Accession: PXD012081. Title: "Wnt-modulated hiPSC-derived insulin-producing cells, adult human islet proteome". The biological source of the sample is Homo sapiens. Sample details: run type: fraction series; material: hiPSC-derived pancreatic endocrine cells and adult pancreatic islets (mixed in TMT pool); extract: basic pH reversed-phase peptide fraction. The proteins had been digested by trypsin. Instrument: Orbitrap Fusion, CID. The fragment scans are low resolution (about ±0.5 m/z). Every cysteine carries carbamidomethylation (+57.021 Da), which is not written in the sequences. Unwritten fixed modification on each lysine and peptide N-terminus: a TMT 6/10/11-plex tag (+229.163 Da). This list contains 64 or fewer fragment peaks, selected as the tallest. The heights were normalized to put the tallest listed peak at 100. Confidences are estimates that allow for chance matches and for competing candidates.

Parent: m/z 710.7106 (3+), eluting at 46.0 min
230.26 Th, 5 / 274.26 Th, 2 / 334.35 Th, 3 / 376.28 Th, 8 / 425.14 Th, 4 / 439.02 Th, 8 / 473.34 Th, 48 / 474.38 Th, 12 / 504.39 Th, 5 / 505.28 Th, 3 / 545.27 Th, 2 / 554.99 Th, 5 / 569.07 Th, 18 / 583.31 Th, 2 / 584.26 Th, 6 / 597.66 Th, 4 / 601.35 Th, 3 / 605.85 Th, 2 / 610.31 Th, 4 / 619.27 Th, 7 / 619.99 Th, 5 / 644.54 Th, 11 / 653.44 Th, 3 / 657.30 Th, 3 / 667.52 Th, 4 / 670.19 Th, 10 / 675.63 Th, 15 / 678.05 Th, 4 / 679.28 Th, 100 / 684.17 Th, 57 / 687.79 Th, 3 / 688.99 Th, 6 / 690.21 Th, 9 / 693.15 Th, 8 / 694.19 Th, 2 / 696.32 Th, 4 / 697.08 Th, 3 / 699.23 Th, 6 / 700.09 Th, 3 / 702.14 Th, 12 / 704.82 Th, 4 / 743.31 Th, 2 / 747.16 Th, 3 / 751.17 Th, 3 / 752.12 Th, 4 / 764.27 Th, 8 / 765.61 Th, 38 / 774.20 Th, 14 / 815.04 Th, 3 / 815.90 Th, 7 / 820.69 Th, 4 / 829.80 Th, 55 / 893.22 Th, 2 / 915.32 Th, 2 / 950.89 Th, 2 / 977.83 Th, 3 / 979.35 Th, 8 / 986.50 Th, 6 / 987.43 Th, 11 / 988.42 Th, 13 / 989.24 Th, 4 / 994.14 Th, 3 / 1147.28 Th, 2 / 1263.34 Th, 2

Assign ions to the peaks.
376.28: y1 +K | 473.34: y2 +P | 601.35: y3 +Q | 569.07: b5²⁺ | 684.17: b7²⁺ +TE | 765.61: b8²⁺ +Y | 829.80: b9²⁺ +Q | 439.02: b3²⁺ or y5-NH3²⁺ | 474.38: y2 13C

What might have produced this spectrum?
KCEMETEYQPK
Est. probability: 99%
Alternatives: nothing close

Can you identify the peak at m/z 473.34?
The ion y2 gives the peak at m/z 473.34; it corresponds to the last 2 residues (PK), charge 1+.

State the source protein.
PPP2R1A-PPP2R2A-interacting phosphatase regulator 1 (PABIR1, Q96E09), residues 205 to 215.

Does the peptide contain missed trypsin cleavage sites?
1 (after K1).